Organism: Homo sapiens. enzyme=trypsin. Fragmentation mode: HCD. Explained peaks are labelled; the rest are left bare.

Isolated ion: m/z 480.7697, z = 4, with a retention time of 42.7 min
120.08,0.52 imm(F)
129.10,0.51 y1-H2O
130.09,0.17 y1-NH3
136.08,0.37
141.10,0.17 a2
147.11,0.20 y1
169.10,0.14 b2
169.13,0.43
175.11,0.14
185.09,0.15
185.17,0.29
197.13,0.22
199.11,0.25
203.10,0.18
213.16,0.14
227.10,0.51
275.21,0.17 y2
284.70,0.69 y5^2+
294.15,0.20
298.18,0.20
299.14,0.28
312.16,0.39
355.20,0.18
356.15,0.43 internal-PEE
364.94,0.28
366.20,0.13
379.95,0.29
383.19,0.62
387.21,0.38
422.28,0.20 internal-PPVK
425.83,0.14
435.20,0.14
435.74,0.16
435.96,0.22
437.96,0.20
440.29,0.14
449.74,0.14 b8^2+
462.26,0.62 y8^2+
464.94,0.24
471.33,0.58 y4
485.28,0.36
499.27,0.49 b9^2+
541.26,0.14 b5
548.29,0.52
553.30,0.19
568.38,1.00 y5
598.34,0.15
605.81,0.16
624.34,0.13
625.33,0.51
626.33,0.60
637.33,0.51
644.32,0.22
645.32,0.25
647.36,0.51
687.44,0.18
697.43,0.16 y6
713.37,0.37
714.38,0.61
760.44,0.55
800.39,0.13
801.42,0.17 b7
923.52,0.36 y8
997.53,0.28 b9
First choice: PAEDKIFPVPEEPPVKK - 99%
Formula: C90H142N20O26
Theoretical neutral mass: 1919.0404 Da
Protein: E3 SUMO-protein ligase ZBED1 (ZBED1, O96006)
Location: 515-531
Organism: Homo sapiens
Observed mass: 1919.050 Da